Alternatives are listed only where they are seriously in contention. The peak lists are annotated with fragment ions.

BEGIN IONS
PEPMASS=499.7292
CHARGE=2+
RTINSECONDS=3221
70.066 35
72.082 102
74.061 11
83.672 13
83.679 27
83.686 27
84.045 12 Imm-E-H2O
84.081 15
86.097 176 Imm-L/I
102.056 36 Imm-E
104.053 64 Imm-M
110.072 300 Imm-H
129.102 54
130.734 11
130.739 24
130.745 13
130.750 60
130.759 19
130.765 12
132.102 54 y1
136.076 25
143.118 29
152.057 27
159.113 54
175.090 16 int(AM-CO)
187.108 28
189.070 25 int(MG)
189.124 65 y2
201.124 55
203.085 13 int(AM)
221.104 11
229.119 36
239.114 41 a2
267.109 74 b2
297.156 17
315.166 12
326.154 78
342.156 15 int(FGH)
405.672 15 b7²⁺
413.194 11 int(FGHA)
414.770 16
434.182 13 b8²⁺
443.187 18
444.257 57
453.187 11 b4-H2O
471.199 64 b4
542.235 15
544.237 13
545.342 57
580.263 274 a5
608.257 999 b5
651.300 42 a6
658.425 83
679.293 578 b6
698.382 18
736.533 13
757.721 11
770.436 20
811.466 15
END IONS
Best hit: HEFGHAMGL 99%
From protein: 72 kDa type IV collagenase (MMP2, P08253) | Taxon: Homo sapiens | Measured neutral mass: 997.444 Da | Residues whose order the peaks leave open: H1-E2, F3-G4

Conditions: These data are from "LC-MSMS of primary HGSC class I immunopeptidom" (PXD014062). The sample comes from Homo sapiens. Sample details: material: ovarian tumor tissue; clinical group: high-grade serous ovarian carcinoma; extract: MHC class I immunoprecipitated peptides (W6/32). Digestion: none; peptides measured without protease treatment. Which instrument? Q Exactive HF.